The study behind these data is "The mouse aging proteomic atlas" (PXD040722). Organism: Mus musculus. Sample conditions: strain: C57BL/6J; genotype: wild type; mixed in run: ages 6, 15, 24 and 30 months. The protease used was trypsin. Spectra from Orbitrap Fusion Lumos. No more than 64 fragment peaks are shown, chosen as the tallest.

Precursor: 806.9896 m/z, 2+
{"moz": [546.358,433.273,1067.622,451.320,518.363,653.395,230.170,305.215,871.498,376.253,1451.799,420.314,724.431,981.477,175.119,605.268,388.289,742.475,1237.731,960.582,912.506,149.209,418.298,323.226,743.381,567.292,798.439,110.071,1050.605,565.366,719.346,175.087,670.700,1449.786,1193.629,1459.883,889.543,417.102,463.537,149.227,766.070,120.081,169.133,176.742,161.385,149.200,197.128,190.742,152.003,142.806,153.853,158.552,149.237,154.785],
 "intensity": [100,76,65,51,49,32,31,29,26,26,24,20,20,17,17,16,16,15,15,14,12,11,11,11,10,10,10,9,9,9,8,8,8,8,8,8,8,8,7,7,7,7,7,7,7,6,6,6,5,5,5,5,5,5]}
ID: (tmtpro)-AGIPVFAW(ox)K(tmtpro)
ID confidence: highly likely, 90%
Runners-up: -
Mods: a TMTpro tag on the N-terminus, oxidation on W8 and a TMTpro tag on K9
Elemental formula: C66[13C]14H123N13[15N]4O17
Monoisotopic mass: 1611.9634 Da
Precursor mass error: +0.8 ppm
Matched intensity: 60%
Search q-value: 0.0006
Fragment assignments: 120.081 = imm(F), 169.133 = internal PV-28, 197.128 = internal PV, 305.215 = cleaved tag, 376.253 = b1, 433.273 = b2, 451.320 = y1, 518.363 = a3, 546.358 = b3, 653.395 = y2, 724.431 = y3, 742.475 = b5, 871.498 = y4, 889.543 = b6, 960.582 = b7, 1050.605 = y6-17, 1067.622 = y6, 1237.731 = y8